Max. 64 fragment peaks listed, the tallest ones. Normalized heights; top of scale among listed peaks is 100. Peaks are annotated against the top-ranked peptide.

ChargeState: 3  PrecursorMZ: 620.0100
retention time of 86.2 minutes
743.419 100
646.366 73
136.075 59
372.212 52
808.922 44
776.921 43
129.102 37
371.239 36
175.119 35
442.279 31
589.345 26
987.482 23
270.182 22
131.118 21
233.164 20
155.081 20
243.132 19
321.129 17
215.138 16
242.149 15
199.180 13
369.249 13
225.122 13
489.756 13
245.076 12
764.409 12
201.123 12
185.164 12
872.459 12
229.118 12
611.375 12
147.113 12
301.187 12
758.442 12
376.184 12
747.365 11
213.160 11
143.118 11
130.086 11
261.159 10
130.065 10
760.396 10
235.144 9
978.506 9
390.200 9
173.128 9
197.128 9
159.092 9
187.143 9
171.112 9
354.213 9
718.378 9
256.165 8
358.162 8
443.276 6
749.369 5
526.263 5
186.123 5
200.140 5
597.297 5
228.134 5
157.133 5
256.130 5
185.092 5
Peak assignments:
175.119 y1
371.239 y3
186.123 y3 2+
442.279 y4
589.345 y5
646.366 y6
743.419 y7
372.212 y7 2+
872.459 y8
987.482 y9
171.112 b2
270.182 b3
369.249 b4
611.375 b6
758.442 b7
354.213 y3-NH3
143.118 a2
155.081 int(PG)
185.164 int(VL-CO)
197.128 int(PV)
201.123 int(ID-CO)
213.160 int(VL)
215.138 int(LE-CO)
225.122 int(LE-H2O)
229.118 int(ID)
233.164 int(FI-CO)
243.132 int(LE)
245.076 int(DE)
256.165 int(GVV)
261.159 int(FI)
358.162 int(IDE)
376.184 int(FID)
390.200 int(LEF)
Best hit: LGVVLEFIDEPGFAPVR (prob. 0.99)
Mass error: +2.4 ppm
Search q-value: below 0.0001
Taxon: Nasonia vitripennis

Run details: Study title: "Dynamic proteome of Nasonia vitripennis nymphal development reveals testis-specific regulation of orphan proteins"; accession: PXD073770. The sample derives from Nasonia vitripennis. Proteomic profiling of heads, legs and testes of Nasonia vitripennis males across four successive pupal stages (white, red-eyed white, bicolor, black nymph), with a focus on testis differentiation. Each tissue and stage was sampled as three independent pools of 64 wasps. Peptides were generated by digestion with trypsin. Recorded on Q Exactive HF.